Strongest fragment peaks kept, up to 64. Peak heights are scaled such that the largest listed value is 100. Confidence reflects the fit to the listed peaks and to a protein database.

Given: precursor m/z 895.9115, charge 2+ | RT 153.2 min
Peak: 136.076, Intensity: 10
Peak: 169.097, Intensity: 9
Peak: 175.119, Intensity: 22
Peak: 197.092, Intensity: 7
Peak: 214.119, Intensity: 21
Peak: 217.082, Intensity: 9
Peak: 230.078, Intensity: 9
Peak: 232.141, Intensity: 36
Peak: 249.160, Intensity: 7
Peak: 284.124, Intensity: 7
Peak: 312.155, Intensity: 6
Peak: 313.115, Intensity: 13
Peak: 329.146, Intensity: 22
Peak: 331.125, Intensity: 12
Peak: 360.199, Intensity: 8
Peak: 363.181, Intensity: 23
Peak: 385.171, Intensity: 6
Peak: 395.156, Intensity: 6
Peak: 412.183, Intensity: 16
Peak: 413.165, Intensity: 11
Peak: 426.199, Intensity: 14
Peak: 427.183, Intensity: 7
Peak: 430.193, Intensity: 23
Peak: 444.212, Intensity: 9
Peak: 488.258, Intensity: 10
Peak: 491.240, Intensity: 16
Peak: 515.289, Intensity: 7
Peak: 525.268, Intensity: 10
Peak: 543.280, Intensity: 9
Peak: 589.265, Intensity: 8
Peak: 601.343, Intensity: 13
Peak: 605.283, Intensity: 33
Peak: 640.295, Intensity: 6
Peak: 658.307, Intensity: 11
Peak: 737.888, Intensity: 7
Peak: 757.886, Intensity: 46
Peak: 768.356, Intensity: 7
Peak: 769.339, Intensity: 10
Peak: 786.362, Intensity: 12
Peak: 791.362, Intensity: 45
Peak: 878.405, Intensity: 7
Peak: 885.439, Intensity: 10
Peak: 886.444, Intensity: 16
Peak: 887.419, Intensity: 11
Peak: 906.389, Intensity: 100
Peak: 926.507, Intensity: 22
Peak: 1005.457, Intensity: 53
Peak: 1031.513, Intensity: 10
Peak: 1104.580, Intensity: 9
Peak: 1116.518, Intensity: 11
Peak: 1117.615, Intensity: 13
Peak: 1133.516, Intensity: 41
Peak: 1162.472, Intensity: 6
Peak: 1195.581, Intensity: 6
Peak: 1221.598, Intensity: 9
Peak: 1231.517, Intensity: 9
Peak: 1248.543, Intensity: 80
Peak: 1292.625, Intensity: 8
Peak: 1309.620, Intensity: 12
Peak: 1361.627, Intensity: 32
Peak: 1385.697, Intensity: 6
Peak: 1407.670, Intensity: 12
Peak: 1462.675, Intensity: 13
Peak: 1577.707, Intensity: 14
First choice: VNDTLDQVDWNQMGR (confidence 0.99)
PTMs: none
Precursor error: +1.7 ppm
Explained intensity: 69%
Residues whose order the peaks leave open: V1-N2
Fragment ions: 906.389: y7 | 1248.543: y10 | 1005.457: y8 | 791.362: y6 | 1133.516: y9 | 232.141: y2 | 605.283: y5 | 1361.627: y11 | 363.181: y3 | 430.193: b4 | 329.146: b3 | 175.119: y1 | 214.119: b2 | 412.183: b4-H2O | 491.240: y4 | 1577.707: y13 | 313.115: internal-NDT-H2O | 1462.675: y12 | 786.362: b7 | 331.125: internal-NDT | 658.307: b6 | 413.165: b4-NH3 | 769.339: b7-NH3 | 525.268: b5-H2O | 885.439: b8 | 230.078: internal-ND | 444.212: internal-NDTL | 543.280: b5 | 217.082: internal-DT | 1231.517: y10-NH3 | 768.356: b7-H2O | 197.092: b2-NH3 | 640.295: b6-H2O
Likely co-fragmented peptide: QTSPTNQDSSDLVNYDESVLQQGR, 3+, precursor 894.42. Ions: 360.199: y3 | 488.258: y4 | 601.343: y5 | 1031.513: y9

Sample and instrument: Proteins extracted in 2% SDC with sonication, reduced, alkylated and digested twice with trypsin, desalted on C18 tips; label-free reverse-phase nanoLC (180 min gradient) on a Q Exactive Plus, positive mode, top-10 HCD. Experimental condition: organism: Synechococcus; treatment: cyanophage infection. The enzyme used for digestion was trypsin. Acquired with HCD fragmentation.